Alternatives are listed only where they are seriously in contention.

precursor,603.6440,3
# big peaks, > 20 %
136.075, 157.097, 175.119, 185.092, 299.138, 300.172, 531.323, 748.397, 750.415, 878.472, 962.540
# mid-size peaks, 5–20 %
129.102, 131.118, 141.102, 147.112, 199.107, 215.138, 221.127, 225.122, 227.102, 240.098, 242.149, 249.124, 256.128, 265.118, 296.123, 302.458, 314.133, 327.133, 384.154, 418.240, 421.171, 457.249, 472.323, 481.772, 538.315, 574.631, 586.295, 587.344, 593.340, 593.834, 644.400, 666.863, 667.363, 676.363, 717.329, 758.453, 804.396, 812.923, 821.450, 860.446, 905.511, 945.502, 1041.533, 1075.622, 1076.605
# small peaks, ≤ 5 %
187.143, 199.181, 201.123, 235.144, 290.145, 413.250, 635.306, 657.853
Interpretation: SPEYEQLGFNLLKDR
Chance of being right: 99%
Theoretical neutral mass: 1807.9105 Da
Intensity explained: 54%
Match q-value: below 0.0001
Annotation: Imm-Y = 136.08 | a2 = 157.10 | y1 = 175.12 | b2 = 185.09 | int(PE-CO) = 199.11 | int(PE) = 227.10 | int(QL) = 242.15 | y2 = 290.15 | b3-H2O = 296.12 | b3 = 314.13 | y3 = 418.24 | int(YEQ) = 421.17 | y8++ = 481.77 | y4 = 531.32 | y9++ = 538.32 | y14+++ = 574.63 | y10-H2O++ = 593.34 | y10-NH3++ = 593.83 | y5 = 644.40 | y11-H2O++ = 657.85 | y11++ = 666.86 | y11++ isotope = 667.36 | y12++ = 748.40 | y6 = 758.45 | y13-NH3++ = 804.40 | y13++ = 812.92 | y7 = 905.51 | y8-NH3 = 945.50 | y8 = 962.54 | y9 = 1075.62
Probable second peptide in the scan: KGEEIFGVFSMEPNAR (3+, m/z 604.29): y4 = 457.25 | y5 = 586.30 | y6 = 717.33 | b8 = 860.45

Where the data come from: Organism(s): Nasonia vitripennis. Proteins were cut into peptides with trypsin. The spectra were recorded on Q Exactive HF.